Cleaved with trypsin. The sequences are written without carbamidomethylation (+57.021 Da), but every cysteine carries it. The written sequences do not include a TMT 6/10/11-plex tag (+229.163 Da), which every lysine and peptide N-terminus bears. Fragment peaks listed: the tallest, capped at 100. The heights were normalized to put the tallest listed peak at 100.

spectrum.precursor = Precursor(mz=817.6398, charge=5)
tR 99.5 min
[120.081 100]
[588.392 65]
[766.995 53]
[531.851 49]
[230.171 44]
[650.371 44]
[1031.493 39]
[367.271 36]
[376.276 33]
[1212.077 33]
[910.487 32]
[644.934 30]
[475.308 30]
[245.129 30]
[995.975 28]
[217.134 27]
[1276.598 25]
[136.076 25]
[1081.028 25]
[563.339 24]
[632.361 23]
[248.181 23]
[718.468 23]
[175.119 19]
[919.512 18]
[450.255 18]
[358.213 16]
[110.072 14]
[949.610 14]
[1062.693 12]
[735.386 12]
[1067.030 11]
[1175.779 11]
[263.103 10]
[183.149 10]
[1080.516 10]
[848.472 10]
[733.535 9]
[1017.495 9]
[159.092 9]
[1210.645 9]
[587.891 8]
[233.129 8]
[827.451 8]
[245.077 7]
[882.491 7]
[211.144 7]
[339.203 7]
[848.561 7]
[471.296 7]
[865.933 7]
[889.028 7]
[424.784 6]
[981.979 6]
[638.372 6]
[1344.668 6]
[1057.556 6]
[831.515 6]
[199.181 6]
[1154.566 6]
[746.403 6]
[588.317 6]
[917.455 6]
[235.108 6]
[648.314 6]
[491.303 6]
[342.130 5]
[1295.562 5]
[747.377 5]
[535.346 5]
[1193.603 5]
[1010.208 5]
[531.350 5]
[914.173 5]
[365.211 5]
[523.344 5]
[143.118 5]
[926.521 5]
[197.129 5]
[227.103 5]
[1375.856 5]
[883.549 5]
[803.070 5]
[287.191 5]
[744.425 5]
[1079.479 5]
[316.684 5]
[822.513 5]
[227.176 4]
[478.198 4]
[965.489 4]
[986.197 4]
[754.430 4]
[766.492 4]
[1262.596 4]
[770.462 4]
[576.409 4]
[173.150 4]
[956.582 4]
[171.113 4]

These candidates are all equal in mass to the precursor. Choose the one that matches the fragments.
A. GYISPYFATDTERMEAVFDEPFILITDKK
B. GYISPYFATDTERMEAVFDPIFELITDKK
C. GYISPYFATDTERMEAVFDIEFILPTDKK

A: GYISPYFATDTERMEAVFDEPFILITDKK.

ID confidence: very high
Annotated peaks:
120.081 imm. F
136.076 imm. Y
143.118 AV-CO internal
171.113 AV internal
199.181 IL-CO internal
217.134 PF-CO internal
227.103 EP internal
227.176 IL internal
230.171 intact tag
235.108 FD-CO internal
245.077 DE internal
245.129 PF internal
263.103 FD internal
287.191 b1
342.130 DEP internal
358.213 PFI internal
367.271 y2 2+
376.276 y1
424.784 y3 2+
450.255 b2
471.296 PFIL internal
475.308 y4 2+
531.851 y5 2+
535.346 a3
563.339 b3
588.392 y6 2+
632.361 b4-H2O
644.934 y7 2+
650.371 b4
718.468 y8 2+
733.535 y2
766.995 y9 2+
822.513 y10-H2O 2+
831.515 y10 2+
848.561 y3
865.933 b13 2+
882.491 a6
889.028 y11 2+
910.487 b6
914.173 y19 3+
949.610 y4
986.197 y21 3+
995.975 b15 2+
1031.493 b16 2+
1057.556 b7
1062.693 y5
1081.028 b17 2+
1154.566 b18 2+
1175.779 y6
1212.077 b19 2+
1276.598 b20 2+
1344.668 b10